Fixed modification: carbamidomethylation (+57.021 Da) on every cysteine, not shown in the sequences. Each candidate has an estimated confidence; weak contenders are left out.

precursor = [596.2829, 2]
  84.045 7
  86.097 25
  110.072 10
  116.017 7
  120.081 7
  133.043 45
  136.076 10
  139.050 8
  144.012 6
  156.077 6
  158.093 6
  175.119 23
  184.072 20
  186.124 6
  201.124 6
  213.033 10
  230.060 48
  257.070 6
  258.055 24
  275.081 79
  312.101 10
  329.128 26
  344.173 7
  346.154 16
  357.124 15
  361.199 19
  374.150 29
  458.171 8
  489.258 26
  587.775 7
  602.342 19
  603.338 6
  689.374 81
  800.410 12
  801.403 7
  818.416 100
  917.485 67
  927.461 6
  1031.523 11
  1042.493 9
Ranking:
- CNVESIQWR (prob. 0.99)
Molecular formula: C50H78N16O16S
Calculated mass: 1190.5502 Da
Bonds covered: 8 of 8
From protein: Epidermal growth factor receptor (EGFR, P00533)
Species: Homo sapiens
Neutral mass: 1190.551 Da
Stretches of unproven order: none
Fragment matches: 84.045 imm. E-H2O, 86.097 imm. L/I, 133.043 a1, 158.093 y1-NH3, 175.119 y1, 201.124 int. SI, 257.070 b2-H2O, 258.055 b2-NH3, 275.081 b2, 344.173 y2-NH3, 346.154 a3, 357.124 b3-NH3, 361.199 y2, 374.150 b3, 489.258 y3, 587.775 parent-NH3++, 602.342 y4, 689.374 y5, 800.410 y6-H2O, 818.416 y6, 917.485 y7, 1031.523 y8

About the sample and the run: Sample: Homo sapiens. The sample: material: cells; extract: EGFR immunoprecipitate; method: AP-MS, Q Exactive. Fragmented using HCD.